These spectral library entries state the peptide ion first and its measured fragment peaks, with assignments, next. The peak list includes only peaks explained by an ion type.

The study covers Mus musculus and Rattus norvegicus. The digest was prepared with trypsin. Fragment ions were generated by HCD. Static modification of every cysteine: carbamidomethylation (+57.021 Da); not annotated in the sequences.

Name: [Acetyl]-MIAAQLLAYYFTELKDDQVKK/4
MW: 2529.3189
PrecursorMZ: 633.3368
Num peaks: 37
101.071 39 imm(Q)
104.053 63 imm(M)
115.087 14 int. AA-CO
120.081 36 imm(F)
129.102 51 y1-H2O
136.075 100 imm(Y)
143.081 22 int. AA
146.063 47 a1
147.112 22 y1
157.133 24 int. IA-CO
174.058 30 b1
185.128 37 int. IA
200.103 41 int. AQ
227.175 12 int. LL
271.139 40 int. AAQ
275.206 33 y2
287.142 52 b2
313.185 21 int. AQL
358.179 37 b3
384.223 38 int. IAAQ
429.216 23 b4
502.333 12 y4
557.275 15 b5
602.331 21 y10²⁺
617.360 12 y5
670.358 14 b6
675.865 44 y11²⁺
732.390 17 y6
757.400 41 y12²⁺
838.928 61 y13²⁺
865.940 11 y14-NH3²⁺
874.446 94 y14²⁺
930.995 52 y15²⁺
973.566 19 y8
987.526 35 y16²⁺
1203.654 19 y10
1204.656 20 y10 isotope
Assignment confidence: 0.99

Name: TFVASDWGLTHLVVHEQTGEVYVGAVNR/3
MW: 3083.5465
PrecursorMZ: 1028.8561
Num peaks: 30
110.071 18 imm(H)
120.081 17 imm(F)
136.075 34 imm(Y)
175.119 29 y1
212.102 15 int. QT-H2O
221.128 91 a2
230.114 13 int. QT
239.114 17 int. TH
249.123 100 b2
348.191 46 b3
516.285 18 y5
615.352 15 y6
778.419 20 y7
779.883 18 y14²⁺
780.375 17 y14²⁺ isotope
877.490 15 y8
989.510 47 y9-NH3
1054.536 18 y19²⁺
1063.546 21 y10
1139.593 29 y21²⁺
1164.584 15 y11
1232.651 31 y22²⁺
1290.154 16 y23²⁺
1292.657 21 y12
1333.665 24 y24²⁺
1369.194 37 y25²⁺
1369.683 81 y25²⁺ isotope
1418.710 18 y26²⁺
1421.682 21 y13
1558.759 19 y14
Assignment confidence: 0.99

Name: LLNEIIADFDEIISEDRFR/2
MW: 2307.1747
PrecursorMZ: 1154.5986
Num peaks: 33
120.080 15 imm(F)
175.119 52 y1
199.180 20 a2
227.173 12 b2
244.093 23 int. NE
322.185 19 y2
341.219 17 b3
357.177 44 int. LNE
453.233 12 b4-NH3
470.261 81 b4
471.259 13 b4 isotope
478.288 71 y3
479.283 13 y3 isotope
555.347 16 a5
582.807 32 y9²⁺
583.336 37 b5
593.316 17 y4
696.427 17 b6
713.850 98 y11²⁺
714.352 100 y11²⁺ isotope
771.364 13 y12²⁺
863.432 14 y14²⁺
882.490 14 b8
905.449 14 y7-NH3
919.962 27 y15²⁺
1145.578 29 prec-H2O²⁺
1146.102 58 prec-NH3²⁺
1146.578 53 y9-H2O
1164.596 42 y9
1409.661 13 y11-NH3
1426.699 26 y11
1427.703 28 y11 isotope
1708.799 16 y14-NH3
Assignment confidence: 0.99

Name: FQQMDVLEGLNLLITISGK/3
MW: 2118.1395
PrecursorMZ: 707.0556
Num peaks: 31
102.055 26 imm(E)
104.053 11 imm(M)
120.081 77 imm(F)
129.102 26 y1-H2O
143.117 11 int. GL-CO
147.112 18 y1
171.111 20 int. GL
187.071 14 int. EG
187.144 10 int. IT-CO
200.139 14 int. LN-CO
204.133 25 y2
215.137 11 int. IT
228.134 24 int. LN
243.134 24 int. LE
276.134 35 b2
285.155 20 int. GLN
291.165 85 y3
341.218 25 int. LNL
404.196 22 b3
404.250 35 y4
505.295 71 y5
618.381 100 y6
650.257 26 b5
731.465 98 y7
749.325 45 b6
844.549 52 y8
862.406 25 b7
958.589 46 y9
991.464 12 b8
1048.469 22 b9
1128.699 24 y11
Assignment confidence: 0.99